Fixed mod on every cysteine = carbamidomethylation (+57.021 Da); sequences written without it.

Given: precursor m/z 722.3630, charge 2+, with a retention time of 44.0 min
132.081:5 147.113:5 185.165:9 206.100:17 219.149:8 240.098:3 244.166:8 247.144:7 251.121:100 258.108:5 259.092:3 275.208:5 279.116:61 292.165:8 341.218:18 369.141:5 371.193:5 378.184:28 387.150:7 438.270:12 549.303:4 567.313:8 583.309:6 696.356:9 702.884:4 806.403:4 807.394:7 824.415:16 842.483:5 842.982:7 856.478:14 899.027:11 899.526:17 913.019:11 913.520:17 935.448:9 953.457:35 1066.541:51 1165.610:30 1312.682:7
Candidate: MFVLEQEEYKK, 99%
Molecular formula: C66H102N14O20S
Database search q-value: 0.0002
Neutral mass: 1442.711 Da
Termini: one end was not made by the enzyme
Order taken from the database: none
Fragment ions: 147.113 (y1), 219.149 (int FV-CO), 240.098 (int EQ-H2O), 247.144 (int FV), 251.121 (a2), 258.108 (int EQ), 259.092 (int EE), 275.208 (y2), 279.116 (b2), 292.165 (int YK), 369.141 (int EQE-H2O), 371.193 (int LEQ), 378.184 (b3), 387.150 (int EQE), 438.270 (y3), 549.303 (y4-H2O), 567.313 (y4), 583.309 (y9^2+), 696.356 (y5), 806.403 (y6-H2O), 807.394 (y6-NH3), 824.415 (y6), 935.448 (y7-H2O), 953.457 (y7), 1066.541 (y8), 1165.610 (y9), 1312.682 (y10)

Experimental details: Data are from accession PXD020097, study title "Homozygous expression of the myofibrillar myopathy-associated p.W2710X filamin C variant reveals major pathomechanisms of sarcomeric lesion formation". The sample is from Mus musculus. Conditions of this sample: material: soleus muscle fiber sarcoplasm, laser-microdissected; extract: tryptic digest. enzyme=trypsin. The instrument was Q Exactive.